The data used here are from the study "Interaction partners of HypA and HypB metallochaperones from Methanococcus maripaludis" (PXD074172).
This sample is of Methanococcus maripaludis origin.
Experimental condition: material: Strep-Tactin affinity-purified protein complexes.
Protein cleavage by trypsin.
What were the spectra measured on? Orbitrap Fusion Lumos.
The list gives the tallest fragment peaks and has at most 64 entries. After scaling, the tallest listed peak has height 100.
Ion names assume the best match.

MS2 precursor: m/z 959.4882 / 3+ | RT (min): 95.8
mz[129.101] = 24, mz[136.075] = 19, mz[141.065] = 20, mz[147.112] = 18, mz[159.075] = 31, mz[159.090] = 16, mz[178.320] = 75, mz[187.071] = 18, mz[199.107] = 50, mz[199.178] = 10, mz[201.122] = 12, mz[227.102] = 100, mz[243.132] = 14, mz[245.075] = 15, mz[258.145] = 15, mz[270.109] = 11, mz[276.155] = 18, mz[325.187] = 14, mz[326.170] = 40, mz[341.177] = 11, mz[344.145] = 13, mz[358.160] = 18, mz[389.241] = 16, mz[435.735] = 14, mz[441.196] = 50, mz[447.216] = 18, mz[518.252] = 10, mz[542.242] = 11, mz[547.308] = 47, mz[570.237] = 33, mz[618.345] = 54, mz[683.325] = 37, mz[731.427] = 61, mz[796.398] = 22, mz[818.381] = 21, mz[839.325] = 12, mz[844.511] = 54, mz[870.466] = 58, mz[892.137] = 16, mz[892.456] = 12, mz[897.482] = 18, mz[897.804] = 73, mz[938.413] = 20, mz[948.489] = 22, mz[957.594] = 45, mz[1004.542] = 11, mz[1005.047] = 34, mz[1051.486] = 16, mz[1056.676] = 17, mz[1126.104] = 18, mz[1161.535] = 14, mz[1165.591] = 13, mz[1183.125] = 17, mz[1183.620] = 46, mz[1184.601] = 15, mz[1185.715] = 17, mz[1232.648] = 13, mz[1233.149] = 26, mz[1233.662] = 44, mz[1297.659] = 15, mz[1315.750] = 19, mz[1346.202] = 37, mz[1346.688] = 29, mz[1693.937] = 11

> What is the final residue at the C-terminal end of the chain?
Lysine, written K.

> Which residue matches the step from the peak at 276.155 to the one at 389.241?
The two peaks differ by 113.086; this matches leucine or isoleucine (L/I), residue mass 113.084.

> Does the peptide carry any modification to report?
None to report.

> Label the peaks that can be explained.
* 147.112 = y1 +K
* 276.155 = y2 +E
* 389.241 = y3 +L
* 547.308 = y5 +GT
* 618.345 = y6 +A
* 731.427 = y7 +I
* 844.511 = y8 +L
* 957.594 = y9 +L
* 1056.676 = y10 +V
* 1185.715 = y11 +E
* 1004.542 = y18++
* 1183.125 = y21++ +DEI
* 1232.648 = y22++ +V
* 187.071 = b2 +GE
* 1165.591 = b21++
* 129.101 = y1-H2O
* 258.145 = y2-H2O
* 1051.486 = b10-H2O
* 159.075 = a2
* 326.170 = PEV internal
* 344.145 = EVD internal
* 358.160 = DEI internal
* 441.196 = PEVD internal
* 570.237 = PEVDE internal
* 683.325 = PEVDEI internal
* 136.075 = immonium Y
* 1183.620 = y21++ isotope
* 1233.149 = y22++ isotope

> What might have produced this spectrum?
GEPEVDEIISDYSKEEVLLIAGTLEK (0.99)

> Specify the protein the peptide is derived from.
Cu+-exporting ATPase (HNP85_000873, A0A8T4H2C6), residues 417 to 442; the same sequence is also encoded elsewhere (other genes: 11).